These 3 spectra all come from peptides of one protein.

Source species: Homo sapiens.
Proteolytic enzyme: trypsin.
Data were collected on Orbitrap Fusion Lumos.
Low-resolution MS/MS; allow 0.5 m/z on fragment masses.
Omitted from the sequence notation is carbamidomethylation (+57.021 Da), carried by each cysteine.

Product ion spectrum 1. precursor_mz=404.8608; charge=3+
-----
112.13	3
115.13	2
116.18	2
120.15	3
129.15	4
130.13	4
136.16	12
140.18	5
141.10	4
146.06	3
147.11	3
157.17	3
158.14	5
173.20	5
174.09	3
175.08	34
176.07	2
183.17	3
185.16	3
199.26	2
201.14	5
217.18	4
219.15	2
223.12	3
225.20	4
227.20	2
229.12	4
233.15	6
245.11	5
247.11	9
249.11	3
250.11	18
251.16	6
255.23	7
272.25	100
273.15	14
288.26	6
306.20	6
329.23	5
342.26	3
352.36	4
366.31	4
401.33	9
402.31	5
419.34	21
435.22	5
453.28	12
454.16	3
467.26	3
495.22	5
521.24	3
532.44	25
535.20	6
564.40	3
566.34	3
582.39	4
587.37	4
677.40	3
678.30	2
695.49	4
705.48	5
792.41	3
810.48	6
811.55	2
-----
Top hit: MDELHSLDPR (90%)
Peak annotations: y1 175.08, y2 272.25, y5 587.37, y7(2+) 419.34, b2 247.11, y9-18(2+) 532.44, a2 219.15

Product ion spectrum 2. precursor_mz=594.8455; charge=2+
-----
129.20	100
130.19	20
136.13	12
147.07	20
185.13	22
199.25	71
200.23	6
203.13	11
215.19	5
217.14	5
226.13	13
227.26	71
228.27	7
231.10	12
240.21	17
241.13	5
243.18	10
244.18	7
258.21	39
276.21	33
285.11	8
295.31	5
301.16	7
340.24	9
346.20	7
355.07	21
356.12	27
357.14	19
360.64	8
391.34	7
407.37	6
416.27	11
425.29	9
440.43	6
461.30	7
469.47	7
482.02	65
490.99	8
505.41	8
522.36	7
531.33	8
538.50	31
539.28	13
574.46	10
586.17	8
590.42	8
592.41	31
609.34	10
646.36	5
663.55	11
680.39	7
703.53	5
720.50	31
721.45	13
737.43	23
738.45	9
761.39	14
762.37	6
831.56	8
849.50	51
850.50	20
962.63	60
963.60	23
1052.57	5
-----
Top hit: LLIEKSTQEK (99%)
Peak annotations: y1 147.07, y2 276.21, y4 505.41, y5 592.41, y6 720.50, y7 849.50, y7(2+) 425.29, y8 962.63, y8(2+) 482.02, y9(2+) 538.50, b2 227.26, b3 340.24, b4 469.47, y1-18 129.20, y2-18 258.21, y6-17 703.53, y7-18 831.56, y7-18(2+) 416.27, a2 199.25, parent-18(2+) 586.17, y6 13C 721.45, y7 13C 850.50, y8 13C 963.60

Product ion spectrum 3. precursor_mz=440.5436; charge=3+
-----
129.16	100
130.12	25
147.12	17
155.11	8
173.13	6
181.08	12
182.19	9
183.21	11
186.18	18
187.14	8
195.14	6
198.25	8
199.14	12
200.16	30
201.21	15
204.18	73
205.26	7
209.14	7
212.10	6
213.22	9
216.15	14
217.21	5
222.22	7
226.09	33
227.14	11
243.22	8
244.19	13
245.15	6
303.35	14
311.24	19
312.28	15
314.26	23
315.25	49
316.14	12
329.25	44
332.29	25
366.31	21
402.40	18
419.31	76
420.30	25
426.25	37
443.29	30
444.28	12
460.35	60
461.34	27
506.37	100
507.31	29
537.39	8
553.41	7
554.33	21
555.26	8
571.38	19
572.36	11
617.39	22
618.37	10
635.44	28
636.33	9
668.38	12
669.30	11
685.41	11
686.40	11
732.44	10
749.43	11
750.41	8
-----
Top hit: KAENQNESSQGK (99%)
Peak annotations: y1 147.12, y2 204.18, y3 332.29, y4 419.31, y5 506.37, y6 635.44, y7 749.43, b2 200.16, b3 329.25, b4 443.29, b4(2+) 222.22, b5 571.38, b6 685.41, y1-18 129.16, y2-18 186.18, y3-18 314.26, y3-17 315.25, y7-17 732.44, b2-17 183.21, b3-18 311.24, b4-17 426.25, b5-18 553.41, b5-17 554.33, y4 13C 420.30, b4 13C 444.28, y5 13C 507.31, b5-17 13C 555.26, y6 13C 636.33

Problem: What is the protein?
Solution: Serine/threonine-protein kinase tousled-like 1 (TLK1, Q9UKI8).

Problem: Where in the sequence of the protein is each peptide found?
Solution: MDELHSLDPR (49-58), KAENQNESSQGK (126-137), LLIEKSTQEK (277-286).

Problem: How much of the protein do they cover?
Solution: 4% (32 of 766 residues).